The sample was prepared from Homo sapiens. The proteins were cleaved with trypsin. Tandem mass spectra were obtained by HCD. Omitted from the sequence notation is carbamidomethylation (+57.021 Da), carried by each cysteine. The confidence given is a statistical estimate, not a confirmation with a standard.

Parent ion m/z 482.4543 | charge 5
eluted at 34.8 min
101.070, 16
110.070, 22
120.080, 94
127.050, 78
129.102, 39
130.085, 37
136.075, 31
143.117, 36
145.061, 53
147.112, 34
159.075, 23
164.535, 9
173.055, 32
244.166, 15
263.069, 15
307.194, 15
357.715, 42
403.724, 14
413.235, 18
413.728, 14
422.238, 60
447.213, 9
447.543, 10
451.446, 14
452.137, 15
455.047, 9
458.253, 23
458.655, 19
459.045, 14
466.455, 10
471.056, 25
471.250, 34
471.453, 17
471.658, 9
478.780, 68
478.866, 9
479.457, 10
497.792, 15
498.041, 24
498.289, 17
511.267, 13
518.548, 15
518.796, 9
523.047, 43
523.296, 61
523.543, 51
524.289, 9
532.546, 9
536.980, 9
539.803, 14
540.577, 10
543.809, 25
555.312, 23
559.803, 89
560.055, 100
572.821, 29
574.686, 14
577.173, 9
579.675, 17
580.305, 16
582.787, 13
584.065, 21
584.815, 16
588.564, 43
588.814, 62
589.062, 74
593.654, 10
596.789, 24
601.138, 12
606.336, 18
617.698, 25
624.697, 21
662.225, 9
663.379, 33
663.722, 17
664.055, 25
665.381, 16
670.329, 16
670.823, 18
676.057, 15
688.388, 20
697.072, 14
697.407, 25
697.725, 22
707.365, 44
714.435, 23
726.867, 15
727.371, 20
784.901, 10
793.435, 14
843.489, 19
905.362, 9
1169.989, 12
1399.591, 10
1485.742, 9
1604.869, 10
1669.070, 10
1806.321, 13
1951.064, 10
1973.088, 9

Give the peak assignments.
147.112 y1, 307.194 y6^2+, 714.435 y7, 357.715 y7^2+, 422.238 y8^2+, 478.780 y9^2+, 536.980 y14^3+, 574.686 y15^3+, 617.698 y16^3+, 663.379 y17^3+, 697.072 y18^3+, 471.056 y20^5+, 173.055 b2, 596.789 b10^2+, 447.213 b11^3+, 726.867 b12^2+, 129.102 y1-H2O, 130.085 y1-NH3, 697.407 y7-NH3, 413.235 y8-H2O^2+, 413.728 y8-NH3^2+, 145.061 a2, 110.070 immonium H, 120.080 immonium F, 447.543 b11^3+ M+1, 727.371 b12^2+ M+1

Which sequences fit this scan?
GDM(ox)THELVRHFLIETGPRGVK, 99%